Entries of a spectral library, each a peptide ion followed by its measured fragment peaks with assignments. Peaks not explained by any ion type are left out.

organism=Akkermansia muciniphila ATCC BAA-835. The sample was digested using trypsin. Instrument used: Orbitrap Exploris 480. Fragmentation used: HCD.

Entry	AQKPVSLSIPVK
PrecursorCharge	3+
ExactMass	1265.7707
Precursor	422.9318
[129.102, 30%] y1-H2O
[130.086, 9%] y1-NH3
[147.113, 25%] y1
[169.134, 20%] int(PV-CO)
[173.128, 17%] int(SL-CO)
[183.076, 7%] b2-NH3
[197.129, 16%] int(PV)
[200.103, 15%] b2
[201.124, 7%] int(SL)
[246.181, 7%] y2
[284.161, 6%] int(PVS)
[325.224, 5%] y3-H2O
[343.234, 100%] y3
[397.234, 5%] b8-H2O++
[412.255, 9%] int(KPVS)
[456.319, 11%] y4
[470.297, 7%] y9++
[524.319, 6%] b5
[525.343, 6%] y5-H2O
[534.345, 11%] y10++
[543.350, 47%] y5
[589.864, 4%] y11-NH3++
[593.340, 10%] b6-H2O
[611.352, 15%] b6
[656.436, 12%] y6
[724.436, 4%] b7
[725.456, 7%] y7-H2O
[743.467, 19%] y7
[793.460, 5%] b8-H2O
[811.474, 5%] b8
[842.538, 3%] y8
[939.588, 16%] y9
Confidence: 0.99

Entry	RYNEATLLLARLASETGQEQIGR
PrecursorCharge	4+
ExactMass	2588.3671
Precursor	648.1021
[101.071, 50%] imm. Q
[102.055, 38%] imm. E
[136.076, 34%] imm. Y
[175.119, 68%] y1
[232.141, 41%] y2
[473.284, 58%] y4
[602.326, 83%] y5
[735.349, 56%] b6
[743.430, 50%] b13++
[758.401, 34%] y14++
[787.413, 45%] y7
[814.942, 62%] y15++
[848.430, 56%] b7
[851.469, 100%] b15++
[871.472, 57%] y16++
[901.995, 34%] b16++
[930.507, 50%] b17++
Confidence: 0.99

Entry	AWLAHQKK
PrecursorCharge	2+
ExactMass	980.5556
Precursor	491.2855
[101.072, 2%] imm. Q
[110.071, 7%] imm. H
[129.102, 17%] y1-H2O
[130.086, 8%] y1-NH3
[147.113, 15%] y1
[159.092, 7%] imm. W
[209.103, 5%] int(AH)
[230.129, 48%] a2
[257.163, 4%] int(QK)
[258.124, 78%] b2
[266.125, 9%] int(HQ)
[270.668, 2%] y4++
[272.176, 5%] int(WL-CO)
[275.208, 5%] y2
[300.173, 3%] int(WL)
[306.187, 3%] y5++
[322.188, 7%] int(LAH)
[337.162, 11%] int(AHQ)
[362.727, 17%] y6++
[371.208, 12%] b3
[385.255, 7%] y3-H2O
[386.240, 8%] y3-NH3
[394.221, 7%] int(HQK)
[403.266, 12%] y3
[442.250, 2%] b4
[447.256, 10%] y7-NH3++
[450.246, 15%] int(LAHQ)
[455.767, 25%] y7++
[465.260, 7%] int(AHQK)
[482.281, 5%] p-H2O++
[482.774, 3%] p-NH3++
[522.314, 3%] y4-H2O
[540.326, 28%] y4
[594.339, 2%] y5-NH3
[611.363, 63%] y5
[724.447, 100%] y6
[835.460, 5%] b7
[910.534, 3%] y7
Confidence: 0.99

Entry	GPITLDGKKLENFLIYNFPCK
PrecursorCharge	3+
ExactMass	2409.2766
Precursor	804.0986
[102.055, 15%] imm. E
[120.081, 58%] imm. F
[127.087, 61%] a2
[129.102, 100%] y1-H2O
[136.076, 29%] imm. Y
[147.113, 15%] y1
[155.082, 96%] b2
[240.171, 16%] a3
[268.165, 22%] b3
[347.175, 57%] y3
[351.203, 14%] b4-H2O
[369.215, 21%] b4
[494.244, 19%] y4
[608.283, 17%] y5
[771.348, 40%] y6
[884.442, 70%] y7
[907.492, 15%] y15++
[907.995, 19%] y15++ 13C
[997.521, 32%] y8
[1063.561, 12%] y18-NH3++
[1072.575, 59%] b19-NH3++
Confidence: 0.99